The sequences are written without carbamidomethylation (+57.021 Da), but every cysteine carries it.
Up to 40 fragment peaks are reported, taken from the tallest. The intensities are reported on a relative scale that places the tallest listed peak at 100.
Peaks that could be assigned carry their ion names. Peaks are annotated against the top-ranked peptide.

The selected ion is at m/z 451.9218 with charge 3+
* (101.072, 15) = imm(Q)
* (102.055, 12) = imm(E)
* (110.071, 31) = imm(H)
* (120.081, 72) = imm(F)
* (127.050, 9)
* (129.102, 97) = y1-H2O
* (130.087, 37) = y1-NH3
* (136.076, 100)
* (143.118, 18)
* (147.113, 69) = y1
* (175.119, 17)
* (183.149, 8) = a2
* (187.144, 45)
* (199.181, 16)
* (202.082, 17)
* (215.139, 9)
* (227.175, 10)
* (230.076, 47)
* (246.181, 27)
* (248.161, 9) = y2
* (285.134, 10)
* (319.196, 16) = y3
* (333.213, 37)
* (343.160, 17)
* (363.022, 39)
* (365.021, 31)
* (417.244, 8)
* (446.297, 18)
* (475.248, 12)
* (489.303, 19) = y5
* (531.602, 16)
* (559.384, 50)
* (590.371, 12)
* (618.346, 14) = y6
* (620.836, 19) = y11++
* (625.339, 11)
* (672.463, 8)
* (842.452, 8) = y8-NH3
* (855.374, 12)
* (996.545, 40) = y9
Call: LPFHQIEGIATK
Certainty: confident
Theoretical neutral mass: 1352.7452 Da | Precursor mass error: -1.2 ppm | Share of listed intensity explained: 44% | Cleavages seen: 7 of 11 | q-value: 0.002 | Source protein: T9SS C-terminal target domain-containing protein (SAMN05444388_102576, A0A1M5JKD8) | Protein positions: 273-284 | Organism: Flavobacterium johnsoniae | Measured neutral mass: 1352.744 Da

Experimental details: The sample material stems from Flavobacterium johnsoniae. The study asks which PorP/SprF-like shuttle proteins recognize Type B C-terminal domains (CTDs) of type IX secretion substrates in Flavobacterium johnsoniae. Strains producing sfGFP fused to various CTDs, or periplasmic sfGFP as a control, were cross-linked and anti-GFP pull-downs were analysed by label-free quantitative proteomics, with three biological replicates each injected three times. Experimental condition: strain: CJ1827 (streptomycin-resistant derivative of ATCC 17061); material: cell lysate; medium: Casitone Yeast Extract (CYE); extract: anti-GFP co-immunoprecipitation after DSSO cross-linking. For digestion, trypsin was used. The instrument in this experiment was Q Exactive Plus. Fragment peaks have been charge-reduced to 1+ wherever their charge could be determined.